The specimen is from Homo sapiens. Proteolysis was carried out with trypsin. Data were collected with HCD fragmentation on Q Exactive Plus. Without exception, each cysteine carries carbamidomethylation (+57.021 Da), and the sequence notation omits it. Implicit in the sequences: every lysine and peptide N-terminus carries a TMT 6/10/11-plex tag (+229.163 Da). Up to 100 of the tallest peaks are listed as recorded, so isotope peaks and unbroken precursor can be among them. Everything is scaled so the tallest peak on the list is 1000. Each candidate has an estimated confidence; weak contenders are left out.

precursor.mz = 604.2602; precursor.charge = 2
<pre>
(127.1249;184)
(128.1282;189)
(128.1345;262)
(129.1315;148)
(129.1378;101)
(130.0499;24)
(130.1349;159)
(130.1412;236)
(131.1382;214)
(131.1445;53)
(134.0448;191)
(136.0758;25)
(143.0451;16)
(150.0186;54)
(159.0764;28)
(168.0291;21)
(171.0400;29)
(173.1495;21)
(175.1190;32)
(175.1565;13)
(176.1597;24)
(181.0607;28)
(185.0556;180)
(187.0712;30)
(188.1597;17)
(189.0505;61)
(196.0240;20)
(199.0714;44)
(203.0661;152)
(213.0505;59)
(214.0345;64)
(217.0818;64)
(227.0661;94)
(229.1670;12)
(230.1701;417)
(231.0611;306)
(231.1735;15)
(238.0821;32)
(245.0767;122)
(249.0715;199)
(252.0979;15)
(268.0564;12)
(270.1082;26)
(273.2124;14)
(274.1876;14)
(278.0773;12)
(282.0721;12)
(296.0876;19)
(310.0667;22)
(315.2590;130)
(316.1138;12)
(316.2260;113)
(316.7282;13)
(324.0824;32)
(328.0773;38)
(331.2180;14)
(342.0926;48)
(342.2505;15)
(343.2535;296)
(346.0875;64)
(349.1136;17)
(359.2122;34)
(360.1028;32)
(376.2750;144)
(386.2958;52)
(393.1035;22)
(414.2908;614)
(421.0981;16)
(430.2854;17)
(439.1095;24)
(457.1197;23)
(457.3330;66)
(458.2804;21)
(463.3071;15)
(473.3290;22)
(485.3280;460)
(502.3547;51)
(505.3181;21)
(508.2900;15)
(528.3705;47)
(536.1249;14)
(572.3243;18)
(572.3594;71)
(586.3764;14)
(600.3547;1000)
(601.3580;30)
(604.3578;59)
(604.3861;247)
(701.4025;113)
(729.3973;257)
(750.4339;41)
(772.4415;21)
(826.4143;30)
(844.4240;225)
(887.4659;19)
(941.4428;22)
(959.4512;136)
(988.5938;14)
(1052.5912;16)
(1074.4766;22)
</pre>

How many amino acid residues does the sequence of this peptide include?
The peptide has 9 residues.

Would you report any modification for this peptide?
Nope.

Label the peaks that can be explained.
ion	m/z
reporter	127.1249
reporter	128.1282
reporter	128.1345
reporter	129.1315
reporter	129.1378
reporter	130.1349
reporter	130.1412
reporter	131.1382
reporter	131.1445
y1	134.0448
internal AD-CO	159.0764
internal AD	187.0712
internal DE-CO	217.0818
internal DE-H2O	227.0661
cleaved tag	230.1701
y2-H2O	231.0611
cleaved tag isotope	231.1735
internal DE	245.0767
y2	249.0715
a1	315.2590
internal ADE	316.1138
internal DED-H2O	342.0926
b1	343.2535
y3-H2O	346.0875
internal DED	360.1028
a2	386.2958
b2	414.2908
a3	457.3330
b3	485.3280
a4	572.3594
b4	600.3547
b4 isotope	601.3580
a5	701.4025
b5	729.3973
b6-H2O	826.4143
b6	844.4240
b7-H2O	941.4428
b7	959.4512
b8	1074.4766

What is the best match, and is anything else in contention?
#1 LAADEDDDD (0.99)

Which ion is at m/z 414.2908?
m/z: 414.2908 | Ion: b2 | Description: the first 2 residues (LA), charge 1+

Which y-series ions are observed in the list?
y1 and y2.

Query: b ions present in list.
b1, b2, b3, b4, b5, b6, b7 and b8.